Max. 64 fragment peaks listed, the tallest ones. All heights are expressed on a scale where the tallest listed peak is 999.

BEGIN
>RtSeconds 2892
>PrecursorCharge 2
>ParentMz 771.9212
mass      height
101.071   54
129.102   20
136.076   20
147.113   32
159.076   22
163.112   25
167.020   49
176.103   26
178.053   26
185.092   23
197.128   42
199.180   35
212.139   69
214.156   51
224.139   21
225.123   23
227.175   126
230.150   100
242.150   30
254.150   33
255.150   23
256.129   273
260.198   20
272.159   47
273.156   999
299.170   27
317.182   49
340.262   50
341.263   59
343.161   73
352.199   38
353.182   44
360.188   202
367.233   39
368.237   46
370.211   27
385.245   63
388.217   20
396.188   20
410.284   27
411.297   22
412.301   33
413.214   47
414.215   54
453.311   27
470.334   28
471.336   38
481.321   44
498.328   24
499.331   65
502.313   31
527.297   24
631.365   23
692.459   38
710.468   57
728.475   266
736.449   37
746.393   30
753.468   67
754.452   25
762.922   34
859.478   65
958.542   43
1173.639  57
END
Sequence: QLQSQVLDEELIK
Confidence: fairly high, 90%
Not ruled out: -
Modified residues: none; Monoisotopic mass: 1541.8301 Da; Backbone bonds with an ion: 8 of 12; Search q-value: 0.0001; Measured neutral mass: 1541.828 Da; Residues whose order the peaks leave open: Q1-L2, S4-Q5, E9-L11
Annotation: 101.071 is a1 | 129.102 is y1-H2O | 147.113 is y1 | 214.156 is a2 | 224.139 is b2-H2O | 225.123 is b2-NH3 | 242.150 is b2 | 260.198 is y2 | 352.199 is b3-H2O | 353.182 is b3-NH3 | 370.211 is b3 | 631.365 is y5 | 746.393 is y6 | 762.922 is prec-H2O 2+ | 859.478 is y7 | 958.542 is y8 | 1173.639 is y10

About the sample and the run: The proteins underwent trypsin digestion. Tandem mass spectra were obtained on Q Exactive by means of HCD fragmentation.